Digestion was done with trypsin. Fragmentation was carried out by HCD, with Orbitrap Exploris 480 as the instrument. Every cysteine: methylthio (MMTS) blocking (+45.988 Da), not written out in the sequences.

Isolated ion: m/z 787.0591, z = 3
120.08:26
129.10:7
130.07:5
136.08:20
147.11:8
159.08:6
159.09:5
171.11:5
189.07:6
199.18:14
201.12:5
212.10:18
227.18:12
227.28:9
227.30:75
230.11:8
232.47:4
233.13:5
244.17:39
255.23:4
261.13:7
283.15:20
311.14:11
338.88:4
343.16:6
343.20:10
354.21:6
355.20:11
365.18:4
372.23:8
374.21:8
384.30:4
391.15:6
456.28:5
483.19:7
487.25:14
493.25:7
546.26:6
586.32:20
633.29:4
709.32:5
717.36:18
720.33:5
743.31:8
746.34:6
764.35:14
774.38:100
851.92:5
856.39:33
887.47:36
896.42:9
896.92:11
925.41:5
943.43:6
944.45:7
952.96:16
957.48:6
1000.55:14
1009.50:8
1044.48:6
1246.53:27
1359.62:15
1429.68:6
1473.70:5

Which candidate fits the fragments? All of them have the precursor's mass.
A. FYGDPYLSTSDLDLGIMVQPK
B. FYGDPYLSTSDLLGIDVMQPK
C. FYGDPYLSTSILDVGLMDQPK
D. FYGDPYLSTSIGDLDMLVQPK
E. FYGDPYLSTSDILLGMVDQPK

The peptide is FYGDPYLSTSDILLGMVDQPK (E).

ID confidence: 99%
Labelled peaks:
y7 774.38
y2 244.17
y8 887.47
b7 856.39
b11 1246.53
F immonium 120.08
Y immonium 136.08
a2 283.15
y5 586.32
y6 717.36
b12 1359.62
int. IL-CO 199.18
y9 1000.55
y4 487.25
int. IL 227.18
y3-NH3 355.20
b2 311.14
int. PYL 374.21
y3 372.23
y1 147.11
b6 743.31
y1-H2O 129.10
b4 483.19
int. PY 261.13
y3-H2O 354.21
b8 943.43
int. STSD 391.15
int. VDQ 343.16
b9 1044.48
int. GM 189.07
b8-H2O 925.41
int. LG 171.11
int. LS 201.12
int. PY-CO 233.13